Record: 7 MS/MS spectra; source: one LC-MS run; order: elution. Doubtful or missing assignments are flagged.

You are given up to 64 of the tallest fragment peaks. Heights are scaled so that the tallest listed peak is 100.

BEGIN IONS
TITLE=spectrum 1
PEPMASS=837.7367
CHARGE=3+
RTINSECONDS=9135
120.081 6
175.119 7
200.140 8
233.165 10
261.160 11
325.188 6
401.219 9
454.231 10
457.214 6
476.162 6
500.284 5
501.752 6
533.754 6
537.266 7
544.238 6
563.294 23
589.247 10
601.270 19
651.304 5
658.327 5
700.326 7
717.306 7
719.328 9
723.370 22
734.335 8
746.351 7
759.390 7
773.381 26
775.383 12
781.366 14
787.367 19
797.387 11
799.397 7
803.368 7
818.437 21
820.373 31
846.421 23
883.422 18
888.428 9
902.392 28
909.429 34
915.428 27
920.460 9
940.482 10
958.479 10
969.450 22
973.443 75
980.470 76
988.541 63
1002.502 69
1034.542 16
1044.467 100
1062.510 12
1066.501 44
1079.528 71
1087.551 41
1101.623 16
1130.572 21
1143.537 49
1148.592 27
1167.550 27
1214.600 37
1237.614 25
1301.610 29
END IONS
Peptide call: NLPNLEPTFSTETPEM[Oxidation]FEGGKR via the M+1 peak (confidence 0.85)
Calculated monoisotopic mass: 2509.1795 Da; Neutral mass: 2510.188 Da (M+1 peak)
What each peak is: {"120.081": "immonium F", "175.119": "y1", "200.140": "a2", "325.188": "b3", "501.752": "y9-CH4SO++", "533.754": "y9++", "883.422": "y16-CH4SO++", "915.428": "y16++", "969.450": "y8", "1002.502": "y9-CH4SO", "1066.501": "y9", "1167.550": "y10", "1214.600": "b11"}

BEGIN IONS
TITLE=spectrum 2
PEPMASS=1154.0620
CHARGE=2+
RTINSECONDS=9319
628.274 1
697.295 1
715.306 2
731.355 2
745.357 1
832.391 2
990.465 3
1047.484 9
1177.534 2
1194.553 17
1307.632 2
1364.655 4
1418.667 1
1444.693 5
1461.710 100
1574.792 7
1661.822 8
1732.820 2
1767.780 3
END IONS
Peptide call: TVVC[Carbamidomethyl]DASLPGIFGGTSGAQEQGR (confidence 0.90)
Calculated monoisotopic mass: 2306.0961 Da; Neutral mass: 2306.109 Da
What each peak is: {"628.274": "b6-H2O", "715.306": "b7-H2O", "731.355": "y15++", "745.357": "y7", "832.391": "y8", "990.465": "y10", "1047.484": "y11", "1177.534": "y12-NH3", "1194.553": "y12", "1307.632": "y13", "1364.655": "y14", "1444.693": "y15-NH3", "1461.710": "y15", "1574.792": "y16", "1661.822": "y17"}

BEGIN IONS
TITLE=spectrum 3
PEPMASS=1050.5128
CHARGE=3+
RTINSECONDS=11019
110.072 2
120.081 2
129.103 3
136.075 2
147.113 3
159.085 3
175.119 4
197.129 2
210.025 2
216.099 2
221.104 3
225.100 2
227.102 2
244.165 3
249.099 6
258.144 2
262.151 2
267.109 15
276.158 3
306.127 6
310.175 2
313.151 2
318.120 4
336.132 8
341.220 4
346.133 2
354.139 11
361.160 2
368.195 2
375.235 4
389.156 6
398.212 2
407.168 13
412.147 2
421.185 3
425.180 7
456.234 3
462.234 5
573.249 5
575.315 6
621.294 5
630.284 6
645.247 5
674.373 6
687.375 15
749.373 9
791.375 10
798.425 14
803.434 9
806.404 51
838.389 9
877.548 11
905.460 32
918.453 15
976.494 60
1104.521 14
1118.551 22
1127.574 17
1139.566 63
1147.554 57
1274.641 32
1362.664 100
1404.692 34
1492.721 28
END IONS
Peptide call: EHSAPVTSSC[Carbamidomethyl]LFLLDSGAHYAVGGTTDVTR via the M+1 peak (confidence 0.90)
Calculated monoisotopic mass: 3147.4931 Da; Neutral mass: 3148.517 Da (M+1 peak)
What each peak is: {"110.072": "immonium H", "120.081": "immonium F", "136.075": "immonium Y", "175.119": "y1", "197.129": "int PV", "216.099": "int SGA", "249.099": "b2-H2O", "267.109": "b2", "336.132": "b3-H2O", "354.139": "b3", "375.235": "y3", "407.168": "b4-H2O", "425.180": "b4", "621.294": "b6", "749.373": "y7", "791.375": "b8-H2O", "806.404": "y8", "905.460": "y9", "976.494": "y10", "1118.551": "y21-NH3++", "1139.566": "y11", "1362.664": "y26++", "1404.692": "y14"}

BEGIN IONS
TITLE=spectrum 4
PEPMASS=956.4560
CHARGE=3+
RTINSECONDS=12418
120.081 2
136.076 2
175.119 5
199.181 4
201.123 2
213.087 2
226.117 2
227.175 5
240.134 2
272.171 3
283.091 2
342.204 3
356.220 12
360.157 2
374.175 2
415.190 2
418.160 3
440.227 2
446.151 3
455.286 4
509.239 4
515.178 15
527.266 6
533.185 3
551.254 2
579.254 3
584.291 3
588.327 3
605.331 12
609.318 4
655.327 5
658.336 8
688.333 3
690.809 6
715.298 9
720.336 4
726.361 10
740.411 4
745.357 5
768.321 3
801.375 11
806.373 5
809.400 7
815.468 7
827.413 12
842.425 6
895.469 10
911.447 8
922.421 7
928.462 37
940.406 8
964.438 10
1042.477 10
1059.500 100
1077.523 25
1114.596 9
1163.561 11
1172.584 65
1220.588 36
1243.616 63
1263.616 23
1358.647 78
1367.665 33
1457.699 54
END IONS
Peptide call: GPAGAPFGAPMGPGGPMGPPRGPGPQM[Oxidation]GPPR via the M+1 peak (confidence 0.15) / GPAGAPFGAPMGPGGPM[Oxidation]GPPRGPGPQMGPPR via the M+1 peak (confidence 0.10)
Neutral mass: 2866.346 Da (M+1 peak)
What each peak is (top candidate): {"120.081": "immonium F", "175.119": "y1", "226.117": "b3", "272.171": "y2", "655.327": "b8", "726.361": "b9", "928.462": "y19++"}

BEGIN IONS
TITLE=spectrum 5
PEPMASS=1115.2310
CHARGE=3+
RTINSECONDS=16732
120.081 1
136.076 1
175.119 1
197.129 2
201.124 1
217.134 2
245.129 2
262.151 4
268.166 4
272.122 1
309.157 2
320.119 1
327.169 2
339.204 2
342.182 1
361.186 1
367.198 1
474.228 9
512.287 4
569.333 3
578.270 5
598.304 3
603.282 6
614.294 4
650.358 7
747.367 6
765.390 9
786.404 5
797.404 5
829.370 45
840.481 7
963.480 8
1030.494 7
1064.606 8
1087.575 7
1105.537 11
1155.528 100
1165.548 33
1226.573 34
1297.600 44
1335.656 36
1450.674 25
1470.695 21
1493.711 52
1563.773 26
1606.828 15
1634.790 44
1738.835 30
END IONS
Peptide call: LAVTGTGSGAFLSLDDVPFPVAAPTQPEEPDSR via the M+2 peak (confidence 0.90)
Calculated monoisotopic mass: 3340.6463 Da; Neutral mass: 3342.671 Da (M+2 peak)
What each peak is: {"120.081": "immonium F", "175.119": "y1", "197.129": "int VP", "201.124": "int VT", "245.129": "y2-NH3", "262.151": "y2", "268.166": "int PVA", "309.157": "int PTQ-H2O", "327.169": "int PTQ", "339.204": "int PVAA", "342.182": "int PFP", "474.228": "y4", "512.287": "int PFPVA", "578.270": "y10++", "603.282": "y5", "747.367": "y14++", "797.404": "b10-H2O", "829.370": "y7", "1155.528": "y10", "1226.573": "y11", "1297.600": "y12", "1450.674": "y28++", "1470.695": "y29-NH3++", "1493.711": "y14"}

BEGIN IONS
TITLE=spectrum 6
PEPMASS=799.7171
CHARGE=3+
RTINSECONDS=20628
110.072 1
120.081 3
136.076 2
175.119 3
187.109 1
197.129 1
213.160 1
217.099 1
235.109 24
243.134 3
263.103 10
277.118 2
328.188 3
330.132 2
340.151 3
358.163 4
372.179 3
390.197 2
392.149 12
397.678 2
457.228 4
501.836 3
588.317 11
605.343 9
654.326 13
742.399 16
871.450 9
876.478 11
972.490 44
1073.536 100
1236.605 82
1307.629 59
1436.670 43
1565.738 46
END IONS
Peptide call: DFELDVLEEAYTTEHW[Dioxidation]LVR (confidence 0.85)
Calculated monoisotopic mass: 2396.1172 Da; Neutral mass: 2396.129 Da
What each peak is: {"110.072": "immonium H", "120.081": "immonium F", "136.076": "immonium Y", "175.119": "y1", "213.160": "int VL", "235.109": "a2", "243.134": "int EL", "263.103": "b2", "277.118": "int FE", "328.188": "int LDV", "330.132": "int EEA", "340.151": "int ELD-H2O", "358.163": "int ELD", "372.179": "int LEE", "392.149": "b3", "457.228": "int ELDV", "588.317": "y4-NH3", "605.343": "y4", "654.326": "y10++", "742.399": "y5", "871.450": "y6", "972.490": "y7", "1073.536": "y8", "1236.605": "y9", "1307.629": "y10", "1436.670": "y11", "1565.738": "y12"}

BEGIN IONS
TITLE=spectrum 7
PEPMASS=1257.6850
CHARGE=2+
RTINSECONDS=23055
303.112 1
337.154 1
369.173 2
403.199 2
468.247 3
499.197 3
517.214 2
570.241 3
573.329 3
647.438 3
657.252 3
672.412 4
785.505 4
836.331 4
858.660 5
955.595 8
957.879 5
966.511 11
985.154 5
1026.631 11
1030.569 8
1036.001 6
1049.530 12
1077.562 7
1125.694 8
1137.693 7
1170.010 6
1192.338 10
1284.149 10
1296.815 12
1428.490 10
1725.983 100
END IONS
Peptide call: EGVC[Carbamidomethyl]AASLPTTMGIVAGLLVQNALK via the M+1 peak (confidence 0.90)
Calculated monoisotopic mass: 2512.3393 Da; Neutral mass: 2513.355 Da (M+1 peak)
What each peak is: {"303.112": "int C[Carbamidomethyl]AA", "403.199": "int TMGI", "499.197": "b5-H2O", "517.214": "b5", "570.241": "b6-H2O", "573.329": "y5", "672.412": "y6", "955.595": "y9", "1026.631": "y10", "1125.694": "y11", "1725.983": "y17"}

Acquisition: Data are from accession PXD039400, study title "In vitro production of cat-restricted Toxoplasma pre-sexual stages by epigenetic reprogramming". The study covers Homo sapiens and Toxoplasma gondii RH. Sample details: strain: RH AP2XII-1 mAID / AP2XI-2 mAID; material: infected human foreskin fibroblast cells; genotype: AP2XII-1 and AP2XI-2 conditional double knockdown (auxin-inducible degron); treatment: indole-3-acetic acid (AP2 depletion); time: 48 h; medium: DMEM with 10% fetal bovine serum. Proteins were digested with trypsin. Acquisition instrument: Q Exactive HF.